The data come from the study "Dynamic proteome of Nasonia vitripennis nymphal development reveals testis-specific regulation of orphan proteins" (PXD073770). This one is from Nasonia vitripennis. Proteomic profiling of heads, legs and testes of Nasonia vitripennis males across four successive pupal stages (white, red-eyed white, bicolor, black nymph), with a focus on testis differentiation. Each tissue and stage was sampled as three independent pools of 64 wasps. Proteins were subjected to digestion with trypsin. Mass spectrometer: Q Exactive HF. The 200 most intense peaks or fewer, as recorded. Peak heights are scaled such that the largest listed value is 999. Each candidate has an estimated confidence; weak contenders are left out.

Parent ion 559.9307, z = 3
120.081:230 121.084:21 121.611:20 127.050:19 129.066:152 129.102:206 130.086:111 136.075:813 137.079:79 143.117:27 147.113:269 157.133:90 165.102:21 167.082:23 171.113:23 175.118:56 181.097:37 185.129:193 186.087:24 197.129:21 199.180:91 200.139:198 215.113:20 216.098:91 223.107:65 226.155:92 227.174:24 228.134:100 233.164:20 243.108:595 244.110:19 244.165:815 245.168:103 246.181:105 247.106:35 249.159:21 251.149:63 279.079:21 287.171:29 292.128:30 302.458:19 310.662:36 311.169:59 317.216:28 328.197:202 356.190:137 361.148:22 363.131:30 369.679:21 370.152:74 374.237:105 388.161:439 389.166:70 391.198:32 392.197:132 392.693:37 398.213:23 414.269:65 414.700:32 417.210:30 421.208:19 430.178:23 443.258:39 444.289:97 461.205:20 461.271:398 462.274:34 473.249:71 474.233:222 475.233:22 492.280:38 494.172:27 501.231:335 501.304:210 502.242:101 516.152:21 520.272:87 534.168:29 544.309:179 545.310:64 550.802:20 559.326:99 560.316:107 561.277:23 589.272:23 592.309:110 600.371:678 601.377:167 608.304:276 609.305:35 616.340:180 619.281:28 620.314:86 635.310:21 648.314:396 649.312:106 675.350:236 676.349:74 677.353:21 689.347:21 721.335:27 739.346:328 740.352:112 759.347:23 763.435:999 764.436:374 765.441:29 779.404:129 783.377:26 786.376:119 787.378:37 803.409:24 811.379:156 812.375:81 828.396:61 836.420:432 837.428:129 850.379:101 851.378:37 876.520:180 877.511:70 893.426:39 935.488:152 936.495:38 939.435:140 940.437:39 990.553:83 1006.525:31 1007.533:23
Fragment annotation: y(1) +K = 147.113 | y(2) +V = 246.181 | y(3) +A = 317.216 | y(4) +G = 374.237 | y(5) +S = 461.271 | y(6) +M[Oxidation] = 608.304 | y(7) +M = 739.346 | y(10)(2+) +FYQ = 589.272 | b(3) +SYH = 388.161 | b(5) +IF = 648.314 | b(6) +Y = 811.379 | b(7) +Q = 939.435 | y(1)-H2O = 129.102 | y(1)-NH3 = 130.086 | y(5)-H2O = 443.258 | y(6)-CH4SO = 544.309 | y(7)-CH4SO = 675.350 | y(7)-H2O = 721.335 | y(8)-CH4SO = 803.409 | y(8)-NH3 = 850.379 | b(3)-H2O = 370.152 | a(2) = 223.107 | a(5) = 620.314 | a(6) = 783.377 | int SGA = 216.098 | int GAV = 228.134 | int M[Oxidation]SGA = 363.131 | int QMM[Oxidation]S = 494.172 | int YHIF = 561.277 | Imm-F = 120.081 | Imm-Y = 136.075 | Imm-F 13C = 121.084 | Imm-Y 13C = 137.079 | b(3) 13C = 389.166 | y(5) 13C = 462.274 | y(6)-CH4SO 13C = 545.310 | y(6) 13C = 609.305 | b(5) 13C = 649.312 | y(7)-CH4SO 13C = 676.349 | y(7)-CH4SO 13C2 = 677.353 | y(7) 13C = 740.352 | b(6) 13C = 812.375 | y(8)-NH3 13C = 851.378 | b(7) 13C = 940.437
First choice: SYHIFYQMM[Oxidation]SGAVK
How sure: medium, 65%
Competing matches: SYHIFYQM[Oxidation]MSGAVK - very low, 30%
Probable second peptide in the scan: GANLYVSGLPK (2+, m/z 559.81): b(2) = 129.066 | b(3) = 243.108 | y(2) = 244.165 | b(4) = 356.190 | y(4) = 414.269 | y(5) = 501.304 | y(6) = 600.371 | y(7) = 763.435 | y(8) = 876.520